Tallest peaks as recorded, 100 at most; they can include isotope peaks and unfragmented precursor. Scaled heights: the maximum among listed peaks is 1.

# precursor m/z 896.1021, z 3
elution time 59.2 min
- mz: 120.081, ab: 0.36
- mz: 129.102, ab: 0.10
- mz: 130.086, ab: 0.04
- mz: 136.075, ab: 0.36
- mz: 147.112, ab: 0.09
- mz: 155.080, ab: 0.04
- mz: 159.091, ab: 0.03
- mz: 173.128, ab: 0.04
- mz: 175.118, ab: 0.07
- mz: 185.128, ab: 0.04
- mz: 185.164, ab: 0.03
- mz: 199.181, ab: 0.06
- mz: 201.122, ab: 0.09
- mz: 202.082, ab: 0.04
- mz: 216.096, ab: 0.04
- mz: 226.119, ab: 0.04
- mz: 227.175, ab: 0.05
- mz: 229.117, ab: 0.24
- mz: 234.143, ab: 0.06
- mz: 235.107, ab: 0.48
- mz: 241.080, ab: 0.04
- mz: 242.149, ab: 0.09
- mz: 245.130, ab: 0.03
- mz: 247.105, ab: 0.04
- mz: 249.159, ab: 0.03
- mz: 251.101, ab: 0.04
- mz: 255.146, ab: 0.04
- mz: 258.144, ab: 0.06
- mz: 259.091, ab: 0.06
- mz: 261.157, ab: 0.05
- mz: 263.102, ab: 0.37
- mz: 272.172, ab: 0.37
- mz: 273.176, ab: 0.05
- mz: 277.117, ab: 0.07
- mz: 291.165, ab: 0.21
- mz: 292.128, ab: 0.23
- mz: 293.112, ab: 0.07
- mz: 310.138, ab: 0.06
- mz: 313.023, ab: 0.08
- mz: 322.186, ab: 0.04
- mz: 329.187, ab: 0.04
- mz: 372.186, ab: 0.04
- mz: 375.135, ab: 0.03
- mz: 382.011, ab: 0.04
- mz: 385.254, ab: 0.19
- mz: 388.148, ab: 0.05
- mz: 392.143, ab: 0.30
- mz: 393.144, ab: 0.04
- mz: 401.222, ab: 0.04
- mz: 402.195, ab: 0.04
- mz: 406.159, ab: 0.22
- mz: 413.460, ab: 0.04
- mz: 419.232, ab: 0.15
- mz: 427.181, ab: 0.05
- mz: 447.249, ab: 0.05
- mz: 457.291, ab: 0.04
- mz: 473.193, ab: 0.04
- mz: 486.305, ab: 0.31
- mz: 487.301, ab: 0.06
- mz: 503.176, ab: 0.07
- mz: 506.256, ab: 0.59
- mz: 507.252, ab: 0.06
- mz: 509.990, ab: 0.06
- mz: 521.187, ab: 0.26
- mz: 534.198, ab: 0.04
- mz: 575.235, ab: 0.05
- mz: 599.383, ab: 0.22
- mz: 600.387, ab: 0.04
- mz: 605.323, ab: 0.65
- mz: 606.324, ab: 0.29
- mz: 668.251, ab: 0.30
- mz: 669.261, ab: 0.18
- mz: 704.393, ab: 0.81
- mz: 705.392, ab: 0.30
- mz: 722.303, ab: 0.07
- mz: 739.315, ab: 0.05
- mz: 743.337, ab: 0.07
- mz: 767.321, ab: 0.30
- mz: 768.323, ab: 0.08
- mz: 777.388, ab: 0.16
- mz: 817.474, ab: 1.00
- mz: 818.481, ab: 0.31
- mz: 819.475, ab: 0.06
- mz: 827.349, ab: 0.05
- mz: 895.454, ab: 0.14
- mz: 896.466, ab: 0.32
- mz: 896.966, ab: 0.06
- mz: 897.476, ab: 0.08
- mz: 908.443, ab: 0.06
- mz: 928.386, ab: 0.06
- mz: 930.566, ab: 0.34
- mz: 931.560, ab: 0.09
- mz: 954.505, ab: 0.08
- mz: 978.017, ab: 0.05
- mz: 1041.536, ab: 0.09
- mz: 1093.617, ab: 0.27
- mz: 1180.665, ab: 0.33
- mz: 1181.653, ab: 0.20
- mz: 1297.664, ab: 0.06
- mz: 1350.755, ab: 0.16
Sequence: DFEEFVSFM[+15.9949]TSGLSYILVVSQGSK [0.99]
Theoretical neutral mass: 2685.2884 Da
Matched intensity: 64%
Backbone bonds with an ion: 16 of 23
Residues the ladder does not order: D1-F2, S7-S11, G12-L13, S20-Q21
Fragment ions:
mz,ion
120.081,imm(F)
129.102,y1-H2O+
130.086,y1-NH3+
136.075,imm(Y)
147.112,y1+
173.128,int. LS-CO
199.181,int. IL-CO
201.122,int. LS
216.096,int. SQ
227.175,int. IL
234.143,y2+
235.107,a2+
241.080,int. EE-H2O
251.101,int. SY
258.144,int. SGL
259.091,int. EE
263.102,b2+
277.117,int. FE
291.165,y3+
372.186,int. VSQG
388.148,int. FEE-H2O
392.143,b3+
393.144,int. M[+15.9949]TSG
402.195,y4-NH3+
406.159,int. FEE
503.176,b4-H2O+
506.256,y5+
521.187,b4+
605.323,y6+
606.324,y6+ isotope
668.251,b5+
704.393,y7+
705.392,y7+ isotope
767.321,b6+
768.323,b6+ isotope
817.474,y8+
818.481,y8+ isotope
930.566,y9+
1093.617,y10+
1180.665,y11+
1350.755,y13+

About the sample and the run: Taxon: Homo sapiens. The spectra were recorded with HCD fragmentation.